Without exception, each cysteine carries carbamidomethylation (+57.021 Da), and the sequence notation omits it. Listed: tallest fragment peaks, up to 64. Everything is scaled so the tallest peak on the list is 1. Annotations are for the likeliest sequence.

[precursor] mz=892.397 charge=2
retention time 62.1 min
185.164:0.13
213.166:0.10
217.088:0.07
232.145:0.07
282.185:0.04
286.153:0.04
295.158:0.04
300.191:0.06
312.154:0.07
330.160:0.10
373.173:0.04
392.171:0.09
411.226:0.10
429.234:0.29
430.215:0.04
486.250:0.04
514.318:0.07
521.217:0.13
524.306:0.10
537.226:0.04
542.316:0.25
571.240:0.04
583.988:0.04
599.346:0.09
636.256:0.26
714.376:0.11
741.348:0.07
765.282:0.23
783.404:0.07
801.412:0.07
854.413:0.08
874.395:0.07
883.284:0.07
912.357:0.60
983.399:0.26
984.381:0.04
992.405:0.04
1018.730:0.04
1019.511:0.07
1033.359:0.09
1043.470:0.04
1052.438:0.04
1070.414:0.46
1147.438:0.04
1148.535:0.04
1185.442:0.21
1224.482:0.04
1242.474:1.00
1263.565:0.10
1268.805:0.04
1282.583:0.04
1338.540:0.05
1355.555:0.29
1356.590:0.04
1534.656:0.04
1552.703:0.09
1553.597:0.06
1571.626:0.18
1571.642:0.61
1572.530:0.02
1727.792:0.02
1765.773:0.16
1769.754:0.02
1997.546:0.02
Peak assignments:
392.171  y3
521.217  y4
765.282  y6
912.357  y7
983.399  y8
1070.414  y9
1185.442  y10
1242.474  y11
1355.555  y12
1571.626  y14
300.191  b3
429.234  b4
542.316  b5
599.346  b6
714.376  b7
801.412  b8
1019.511  b10
1148.535  b11
1263.565  b12
1224.482  y11-H2O
1338.540  y12-NH3
1553.597  y14-H2O
282.185  b3-H2O
411.226  b4-H2O
524.306  b5-H2O
854.413  b9-H2O
1534.656  b14-H2O
185.164  a2
373.173  LGDS internal
Proposed peptides:
* VISELGDSAFEDQ(deam)CGR (0.99)
PTMs: deamidation on Q13
Formula: C73H114N20O30S
Calculated mass: 1782.7730 Da
Explained intensity: 66%
Backbone bonds with an ion: 12 of 15
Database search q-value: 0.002
Neutral mass: 1782.779 Da

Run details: The biological material was derived from Arabidopsis thaliana. Digested with trypsin. For these measurements the instrument was TripleTOF 5600.